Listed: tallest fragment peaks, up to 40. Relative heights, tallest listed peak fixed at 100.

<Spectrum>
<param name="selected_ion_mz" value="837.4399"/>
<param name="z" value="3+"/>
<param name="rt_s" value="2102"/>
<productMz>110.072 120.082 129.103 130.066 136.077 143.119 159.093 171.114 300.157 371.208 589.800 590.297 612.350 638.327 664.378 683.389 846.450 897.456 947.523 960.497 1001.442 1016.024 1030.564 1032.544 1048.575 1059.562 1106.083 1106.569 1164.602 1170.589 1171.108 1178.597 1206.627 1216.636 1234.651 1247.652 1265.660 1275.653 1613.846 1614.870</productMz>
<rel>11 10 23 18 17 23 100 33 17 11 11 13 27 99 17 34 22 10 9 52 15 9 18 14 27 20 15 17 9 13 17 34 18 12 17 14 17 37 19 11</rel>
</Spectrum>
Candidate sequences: {"VAEFLEAHPAVTWVNYAGLASHK": 0.99}
Precursor error: +8.9 ppm | Matched intensity: 56% | Source protein: O-acetylhomoserine aminocarboxypropyltransferase (C3Y92_16640, A0A4V0YR70) | Position in protein: 312-334 | Stretches of unproven order: V1-A2, L5-H8, P9-V11, G18-A20, S21-K23
Assignments:
ion	m/z
Imm-H	110.072
Imm-F	120.082
y1-H2O	129.103
Imm-Y	136.077
a2	143.119
Imm-W	159.093
b2	171.114
b3	300.157
y3	371.208
y6	612.350
y7	683.389
y8	846.450
b8	897.456
y9	960.497
y19(2+)	1032.544
y10	1059.562
y20(2+)	1106.083
b11	1164.602
y21(2+)	1170.589
b12-H2O	1247.652
b12	1265.660
y15	1613.846

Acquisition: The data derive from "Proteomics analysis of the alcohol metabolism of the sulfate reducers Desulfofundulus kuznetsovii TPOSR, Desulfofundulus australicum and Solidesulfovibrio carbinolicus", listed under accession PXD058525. Recorded for this sample: material: cells; genotype: wild type; treatment: electron donor: methanol; dose: 20 mM; medium: sulfate basal medium with cobalt and vitamin B12; time: mid-exponential phase. Digestion enzyme: trypsin. How were the spectra acquired? On Orbitrap Exploris 480, using HCD.